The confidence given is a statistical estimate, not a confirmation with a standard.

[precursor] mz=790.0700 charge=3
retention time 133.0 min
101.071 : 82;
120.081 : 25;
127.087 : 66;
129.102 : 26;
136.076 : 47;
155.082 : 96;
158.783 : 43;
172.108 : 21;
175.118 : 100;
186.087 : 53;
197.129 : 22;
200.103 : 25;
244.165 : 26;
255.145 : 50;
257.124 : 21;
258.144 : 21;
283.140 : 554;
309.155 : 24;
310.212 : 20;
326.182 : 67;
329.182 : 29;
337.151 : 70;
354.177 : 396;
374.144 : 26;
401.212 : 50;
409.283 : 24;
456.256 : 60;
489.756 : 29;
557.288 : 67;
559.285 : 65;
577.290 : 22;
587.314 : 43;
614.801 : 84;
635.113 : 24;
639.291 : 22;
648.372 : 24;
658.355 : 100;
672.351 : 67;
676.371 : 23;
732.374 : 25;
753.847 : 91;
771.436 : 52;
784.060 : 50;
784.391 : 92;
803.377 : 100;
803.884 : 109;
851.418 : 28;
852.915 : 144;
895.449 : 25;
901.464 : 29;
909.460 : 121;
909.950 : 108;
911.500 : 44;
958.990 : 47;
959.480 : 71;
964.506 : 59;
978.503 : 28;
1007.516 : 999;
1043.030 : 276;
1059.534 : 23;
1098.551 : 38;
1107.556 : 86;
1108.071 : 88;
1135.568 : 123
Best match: PGQAPVLVVYDDSDRPSGIPER as its M+1 isotope
Match confidence: 90%
Modifications: none
Theoretical neutral mass: 2366.1866 Da
Protein: Immunoglobulin lambda variable 3-21 (IGLV3-21, P80748)
Species: Homo sapiens
Measured neutral mass: 2367.188 Da (M+1 peak)
Ion assignments: 101.071 imm Q, 127.087 a2, 136.076 imm Y, 155.082 b2, 172.108 int. QA-CO, 175.118 y1, 186.087 int. GQ, 197.129 int. PV, 200.103 int. QA, 255.145 a3, 257.124 int. GQA, 258.144 int. SGI, 283.140 b3, 310.212 int. PVL, 326.182 a4, 337.151 b4-NH3, 354.177 b4, 401.212 y3, 409.283 int. PVLV, 456.256 y8 2+, 557.288 y10 2+, 614.801 y11 2+, 658.355 y6, 753.847 y13 2+, 784.060 precursor-NH3 3+, 784.391 precursor-NH3 3+ isotope, 803.377 y14 2+, 803.884 y14 2+ isotope, 852.915 y15 2+, 909.460 y16 2+, 911.500 y8, 958.990 y17 2+, 1007.516 y18 2+, 1043.030 y19 2+, 1098.551 y20-NH3 2+, 1135.568 y21 2+

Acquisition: This one is from Homo sapiens. Digestion of the proteins employed trypsin. The method of fragmentation was HCD.